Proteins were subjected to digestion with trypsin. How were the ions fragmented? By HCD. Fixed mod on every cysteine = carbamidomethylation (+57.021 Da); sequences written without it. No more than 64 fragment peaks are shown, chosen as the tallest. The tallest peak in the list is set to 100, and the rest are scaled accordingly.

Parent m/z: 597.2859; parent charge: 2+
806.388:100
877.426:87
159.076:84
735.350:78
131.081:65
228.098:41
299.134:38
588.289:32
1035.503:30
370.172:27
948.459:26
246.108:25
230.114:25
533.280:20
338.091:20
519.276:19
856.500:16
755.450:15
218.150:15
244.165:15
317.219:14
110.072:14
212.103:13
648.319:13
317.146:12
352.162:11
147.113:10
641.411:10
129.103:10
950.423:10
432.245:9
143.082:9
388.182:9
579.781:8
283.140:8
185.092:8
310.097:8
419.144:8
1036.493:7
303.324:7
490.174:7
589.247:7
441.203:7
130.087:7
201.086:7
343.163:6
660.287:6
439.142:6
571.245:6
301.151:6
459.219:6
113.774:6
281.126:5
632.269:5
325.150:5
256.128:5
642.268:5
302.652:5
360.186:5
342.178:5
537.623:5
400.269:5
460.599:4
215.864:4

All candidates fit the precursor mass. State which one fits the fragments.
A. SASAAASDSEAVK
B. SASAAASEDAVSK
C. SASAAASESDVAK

Candidate C.

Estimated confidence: high
Identified fragments: 147.113: y1+; 218.150: y2+; 317.219: y3+; 432.245: y4+; 519.276: y5+; 648.319: y6+; 735.350: y7+; 806.388: y8+; 877.426: y9+; 948.459: y10+; 1035.503: y11+; 159.076: b2+; 246.108: b3+; 317.146: b4+; 388.182: b5+; 459.219: b6+; 129.103: y1-H2O+; 130.087: y1-NH3+; 228.098: b3-H2O+; 299.134: b4-H2O+; 370.172: b5-H2O+; 131.081: a2+; 360.186: a5+; 143.082: internal AA; 212.103: internal ASA-H2O; 230.114: internal ASA; 301.151: internal ASAA; 419.144: internal SESD